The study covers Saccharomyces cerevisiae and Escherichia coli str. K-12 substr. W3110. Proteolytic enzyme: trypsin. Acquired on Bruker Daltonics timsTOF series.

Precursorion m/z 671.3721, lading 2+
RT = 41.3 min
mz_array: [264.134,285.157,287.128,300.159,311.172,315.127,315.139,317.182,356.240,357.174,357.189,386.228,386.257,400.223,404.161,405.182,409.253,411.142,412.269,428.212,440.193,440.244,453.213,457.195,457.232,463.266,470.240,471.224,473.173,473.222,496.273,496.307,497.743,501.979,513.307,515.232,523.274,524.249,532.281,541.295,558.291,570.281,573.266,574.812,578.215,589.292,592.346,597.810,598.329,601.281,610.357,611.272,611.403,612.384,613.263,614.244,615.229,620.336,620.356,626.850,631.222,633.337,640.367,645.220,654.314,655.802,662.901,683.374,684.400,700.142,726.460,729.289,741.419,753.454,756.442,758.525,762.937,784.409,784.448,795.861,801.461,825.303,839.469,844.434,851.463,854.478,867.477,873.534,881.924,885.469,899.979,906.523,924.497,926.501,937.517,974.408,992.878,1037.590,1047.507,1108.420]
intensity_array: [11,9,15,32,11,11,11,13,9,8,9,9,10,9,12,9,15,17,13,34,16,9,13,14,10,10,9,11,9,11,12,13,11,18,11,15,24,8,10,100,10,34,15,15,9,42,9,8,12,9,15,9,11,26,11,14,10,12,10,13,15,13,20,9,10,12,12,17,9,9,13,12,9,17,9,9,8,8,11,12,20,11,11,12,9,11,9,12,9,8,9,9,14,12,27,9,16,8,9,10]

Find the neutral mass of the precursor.
First m/z − 1.00728, then × 2: 1340.730 Da.

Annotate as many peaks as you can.
mz,ion
532.28,y6
589.29,y7
801.46,y9
300.16,b3
428.21,b4
541.30,b5
753.45,b7
867.48,b9
924.50,b10
1037.59,b11
400.22,y4-H2O
457.23,y5-H2O
784.41,y9-NH3
285.16,int GGGI
315.13,int ADQ
357.17,int DQL

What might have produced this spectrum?
* IADQLIVGGGIANT	confident, 99%

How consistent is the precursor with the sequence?
Theoretical m/z 671.3723; mass error -0.2 ppm.

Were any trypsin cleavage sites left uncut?
None were missed.

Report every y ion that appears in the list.
y6, y7 and y9.

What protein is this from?
Phosphoglycerate kinase (pgk, Q8XD03, Escherichia coli), residues 207 to 220.